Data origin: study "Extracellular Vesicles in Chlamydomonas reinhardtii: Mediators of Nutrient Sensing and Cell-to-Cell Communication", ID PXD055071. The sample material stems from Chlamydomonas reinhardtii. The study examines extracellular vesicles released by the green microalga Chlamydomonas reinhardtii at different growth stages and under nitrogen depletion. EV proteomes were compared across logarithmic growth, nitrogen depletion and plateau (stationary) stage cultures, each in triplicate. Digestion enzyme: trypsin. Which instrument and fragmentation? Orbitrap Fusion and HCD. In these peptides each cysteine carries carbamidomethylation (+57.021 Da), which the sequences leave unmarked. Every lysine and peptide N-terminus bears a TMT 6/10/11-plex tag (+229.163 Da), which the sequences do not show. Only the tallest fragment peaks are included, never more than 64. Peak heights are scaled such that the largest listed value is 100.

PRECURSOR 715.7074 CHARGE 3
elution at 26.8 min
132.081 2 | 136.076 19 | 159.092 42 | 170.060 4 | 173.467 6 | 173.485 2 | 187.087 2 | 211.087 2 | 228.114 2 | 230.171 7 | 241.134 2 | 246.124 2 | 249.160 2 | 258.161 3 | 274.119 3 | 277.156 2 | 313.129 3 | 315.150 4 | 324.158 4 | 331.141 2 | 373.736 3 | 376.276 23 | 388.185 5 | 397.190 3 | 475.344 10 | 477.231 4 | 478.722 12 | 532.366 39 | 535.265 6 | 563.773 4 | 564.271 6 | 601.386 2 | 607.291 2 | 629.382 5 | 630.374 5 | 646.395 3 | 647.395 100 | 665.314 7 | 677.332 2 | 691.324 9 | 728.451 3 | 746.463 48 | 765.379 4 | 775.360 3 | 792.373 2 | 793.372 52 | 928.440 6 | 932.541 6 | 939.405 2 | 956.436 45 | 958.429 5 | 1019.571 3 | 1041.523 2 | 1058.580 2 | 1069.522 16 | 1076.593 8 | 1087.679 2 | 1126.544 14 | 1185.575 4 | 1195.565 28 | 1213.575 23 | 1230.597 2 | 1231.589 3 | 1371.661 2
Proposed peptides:
1) SCSTQYLGSWVN[Deamidated]GVK (0.99)
Modified residues: deamidation on N12; Calculated mass: 2144.0978 Da; Mass error: +1.2 ppm; Share of listed intensity explained: 84%; From protein: Pherophorin domain-containing protein (CHLRE_09g409901v5, A0A2K3DFJ2); Residues: 127-141; Order taken from the database: S1-C2
Ions assigned: 136.076 = imm(Y); 159.092 = imm(W); 230.171 = tag ion; 246.124 = internal SW-CO; 249.160 = internal YL-CO; 274.119 = internal SW; 277.156 = internal YL; 313.129 = internal GSW-H2O; 331.141 = internal GSW; 373.736 = y5^2; 376.276 = y1; 475.344 = y2; 477.231 = b2; 532.366 = y3; 564.271 = b3; 629.382 = y4-H2O; 647.395 = y4; 665.314 = b4; 746.463 = y5; 765.379 = a5; 775.360 = b5-H2O; 793.372 = b5; 928.440 = a6; 932.541 = y6; 939.405 = b6-NH3; 956.436 = b6; 1019.571 = y7; 1041.523 = a7; 1058.580 = y8-H2O; 1069.522 = b7; 1076.593 = y8; 1126.544 = b8; 1185.575 = a9; 1195.565 = b9-H2O; 1213.575 = b9